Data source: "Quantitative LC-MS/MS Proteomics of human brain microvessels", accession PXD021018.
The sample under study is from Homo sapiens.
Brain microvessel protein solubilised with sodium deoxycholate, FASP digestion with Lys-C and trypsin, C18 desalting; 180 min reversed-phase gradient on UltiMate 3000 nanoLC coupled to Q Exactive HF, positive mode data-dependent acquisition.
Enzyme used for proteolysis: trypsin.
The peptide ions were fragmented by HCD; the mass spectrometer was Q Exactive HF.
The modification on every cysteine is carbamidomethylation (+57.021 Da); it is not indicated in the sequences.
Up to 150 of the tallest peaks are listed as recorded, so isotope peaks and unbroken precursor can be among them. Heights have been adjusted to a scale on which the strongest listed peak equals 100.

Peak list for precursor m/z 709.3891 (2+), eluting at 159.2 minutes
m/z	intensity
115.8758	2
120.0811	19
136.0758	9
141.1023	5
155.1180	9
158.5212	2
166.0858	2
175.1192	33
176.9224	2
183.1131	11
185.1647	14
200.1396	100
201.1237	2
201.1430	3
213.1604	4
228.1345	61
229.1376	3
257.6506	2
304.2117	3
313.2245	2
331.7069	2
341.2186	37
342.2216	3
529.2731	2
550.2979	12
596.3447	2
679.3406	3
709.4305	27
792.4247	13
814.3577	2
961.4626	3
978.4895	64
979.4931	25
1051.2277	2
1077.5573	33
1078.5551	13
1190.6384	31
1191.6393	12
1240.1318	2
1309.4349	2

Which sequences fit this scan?
NILVGELEFLDR - secure

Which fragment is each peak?
* 175.1192 = y1
* 550.2979 = y4
* 679.3406 = y5
* 792.4247 = y6
* 978.4895 = y8
* 1077.5573 = y9
* 1190.6384 = y10
* 228.1345 = b2
* 341.2186 = b3
* 961.4626 = y8-NH3
* 200.1396 = a2
* 313.2245 = a3
* 185.1647 = LV-CO internal
* 213.1604 = LV internal
* 120.0811 = Imm-F
* 201.1430 = a2 13C
* 229.1376 = b2 13C
* 342.2216 = b3 13C
* 979.4931 = y8 13C
* 1078.5551 = y9 13C
* 1191.6393 = y10 13C

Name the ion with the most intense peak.
The signal at m/z 200.1396 corresponds to a2, namely the first 2 residues (NI), charge 1+, minus CO.

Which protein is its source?
Sodium-driven chloride bicarbonate exchanger (SLC4A10, Q6U841), residues 333 to 344.